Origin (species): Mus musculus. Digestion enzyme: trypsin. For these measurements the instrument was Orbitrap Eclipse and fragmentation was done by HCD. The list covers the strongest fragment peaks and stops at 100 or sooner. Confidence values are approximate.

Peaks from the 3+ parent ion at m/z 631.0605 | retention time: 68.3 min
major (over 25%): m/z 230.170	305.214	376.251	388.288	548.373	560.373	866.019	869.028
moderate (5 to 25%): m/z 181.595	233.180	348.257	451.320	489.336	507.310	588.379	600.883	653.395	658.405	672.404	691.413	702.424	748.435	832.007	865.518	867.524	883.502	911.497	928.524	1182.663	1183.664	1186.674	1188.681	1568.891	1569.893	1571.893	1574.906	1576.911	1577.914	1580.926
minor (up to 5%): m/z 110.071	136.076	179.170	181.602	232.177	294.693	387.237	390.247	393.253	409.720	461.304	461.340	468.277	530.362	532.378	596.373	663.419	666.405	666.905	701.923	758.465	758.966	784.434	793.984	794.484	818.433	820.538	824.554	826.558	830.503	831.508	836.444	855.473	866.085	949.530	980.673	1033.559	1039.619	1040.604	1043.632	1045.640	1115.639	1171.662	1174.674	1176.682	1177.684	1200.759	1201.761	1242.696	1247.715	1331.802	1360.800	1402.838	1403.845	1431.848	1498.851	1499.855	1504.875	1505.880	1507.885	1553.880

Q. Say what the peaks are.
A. y1 +K[TMTpro] 451.320, y2 +P 548.373, y3 +K[TMTpro] 980.673, y5 +GY 1200.759, y5^2 600.883, y6 +M 1331.802, y6^2 666.405, y7 +A 1402.838, y7^2 701.923, y8^2 +L 758.465, b1 +[TMTpro]-A 376.251, b2 +L 489.336, b3 +A 560.373, b4 +M 691.413, b5 +G 748.435, b6 +Y 911.497, b7^2 +K[TMTpro] 672.404, y2-H2O 530.362, a1 348.257, a2 461.340, a3 532.378, a4 663.419, a6 883.502, int(GYK[TMTpro]) 653.395, int(MGYK[TMTpro]) 784.434, immonium Y 136.076, intact tag 305.214, y6^2+i 666.905, y7^2+i 702.424, y8^2+i 758.966, y5+i 1201.761, y7+i 1403.845

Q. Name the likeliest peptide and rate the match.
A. [TMTpro]-ALAMGYK[TMTpro]PK[TMTpro] [secure, 99%]

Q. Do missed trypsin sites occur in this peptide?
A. No.

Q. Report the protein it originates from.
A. Trifunctional enzyme subunit beta, mitochondrial (Hadhb, Q99JY0), residues 327 to 335.

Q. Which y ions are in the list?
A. y1, y2, y3, y5, y6, y7 and y8.

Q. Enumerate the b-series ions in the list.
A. b1, b2, b3, b4, b5, b6 and b7.